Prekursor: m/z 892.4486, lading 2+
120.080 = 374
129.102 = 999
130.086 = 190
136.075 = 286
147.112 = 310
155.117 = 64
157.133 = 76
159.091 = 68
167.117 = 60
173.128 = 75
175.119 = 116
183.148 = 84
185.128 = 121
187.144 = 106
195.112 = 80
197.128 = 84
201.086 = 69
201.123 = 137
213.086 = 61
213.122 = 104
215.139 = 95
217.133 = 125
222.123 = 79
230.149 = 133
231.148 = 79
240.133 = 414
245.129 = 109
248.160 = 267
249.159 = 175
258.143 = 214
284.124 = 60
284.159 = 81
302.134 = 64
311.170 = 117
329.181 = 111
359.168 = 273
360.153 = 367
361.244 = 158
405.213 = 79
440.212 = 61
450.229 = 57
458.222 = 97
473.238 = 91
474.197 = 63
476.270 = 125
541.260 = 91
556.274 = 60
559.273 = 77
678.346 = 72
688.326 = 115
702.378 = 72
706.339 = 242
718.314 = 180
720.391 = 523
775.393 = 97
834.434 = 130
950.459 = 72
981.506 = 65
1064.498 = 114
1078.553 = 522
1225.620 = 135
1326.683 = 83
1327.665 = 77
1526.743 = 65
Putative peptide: KEAETFPFNPFDLTK
Confidence: 0.99
Other possibilities: none in contention
Formula: C84H122N18O25
Explained intensity: 77%
Bond coverage: 12 of 14
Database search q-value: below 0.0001
Taxon: Mus musculus
Termini: one end was not made by the enzyme
Order not fixed by the main ion series: K1-E2, P10-F11
Annotated peaks:
mz,ion
120.080,imm(F)
129.102,y1-H2O
130.086,y1-NH3
147.112,y1
187.144,internal LT-CO
197.128,internal LT-H2O
201.086,internal EA
215.139,internal LT
217.133,internal FP-CO
230.149,a2
240.133,b2-H2O
245.129,internal FP
248.160,y2
258.143,b2
284.124,internal AET-H2O
302.134,internal AET
311.170,b3-H2O
329.181,b3
359.168,internal PFN
360.153,internal PFD
361.244,y3
440.212,b4-H2O
458.222,b4
473.238,internal PFDL
474.197,internal NPFD
476.270,y4
541.260,b5-H2O
559.273,b5
678.346,a6
688.326,b6-H2O
702.378,y6-H2O
706.339,b6
718.314,internal PFNPFD
720.391,y6
834.434,y7
950.459,b8
981.506,y8
1064.498,b9
1078.553,y9
1225.620,y10
1526.743,y13

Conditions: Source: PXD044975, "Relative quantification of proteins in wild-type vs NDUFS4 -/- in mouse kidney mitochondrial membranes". The biological material was derived from Mus musculus. The sample: material: kidney mitochondrial membranes; genotype: Ndufs4 knockout (-/-); health: Leigh syndrome model; time: age 4-5 weeks. Protease: trypsin. Recorded with HCD fragmentation (instrument: Q Exactive HF).